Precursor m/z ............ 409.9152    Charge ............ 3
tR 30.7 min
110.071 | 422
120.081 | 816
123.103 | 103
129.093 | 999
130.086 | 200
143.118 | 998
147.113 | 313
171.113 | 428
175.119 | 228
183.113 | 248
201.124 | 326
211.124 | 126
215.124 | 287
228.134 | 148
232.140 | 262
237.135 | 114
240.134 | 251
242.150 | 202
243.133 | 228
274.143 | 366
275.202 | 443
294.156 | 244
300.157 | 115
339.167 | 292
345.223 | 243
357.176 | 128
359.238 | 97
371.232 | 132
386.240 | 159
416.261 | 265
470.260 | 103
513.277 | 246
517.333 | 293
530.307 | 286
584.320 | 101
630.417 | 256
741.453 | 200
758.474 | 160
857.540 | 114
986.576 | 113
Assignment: AGIEVQILEKK, probability 99%
Monoisotopic mass: 1226.7234 Da; Matched intensity: 25%; Cleavages seen: 6 of 10; Source protein: DNA-directed RNA polymerase subunit Rpo3 (rpo3, Q8U0E4); Order not shown by the fragments: A1-I3, L8-K10
Peak identities: 130.09 [y1-NH3], 147.11 [y1], 242.15 [b3], 300.16 [int(GIE)], 339.17 [int(EVQ-H2O)], 357.18 [int(EVQ)], 371.23 [y6-NH3(2+)], 386.24 [y3-H2O], 470.26 [b5], 517.33 [y4], 630.42 [y5], 741.45 [y6-NH3], 758.47 [y6], 857.54 [y7], 986.58 [y8]

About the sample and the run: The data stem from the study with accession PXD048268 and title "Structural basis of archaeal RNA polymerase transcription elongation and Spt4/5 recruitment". Taxon: Pyrococcus furiosus. Structure-function study of archaeal RNA polymerase and Spt4/5 in Pyrococcus furiosus. Affinity purification-mass spectrometry compared His-tagged RNA polymerase (rpoD-tagged strain) pulldowns with a His-tag-only control strain to identify interacting proteins, four replicates each. Experimental condition: material: His-tag affinity eluate from cell lysate; genotype: His-tagged rpoD (RNA polymerase subunit D); treatment: pulldown bait: His-tagged RNA polymerase; time: 12 hours growth; medium: half-strength SME with yeast extract, peptone, pyruvate; setting: 95 °C, anaerobic. Digested with trypsin. Instrument for these spectra: Q Exactive HF.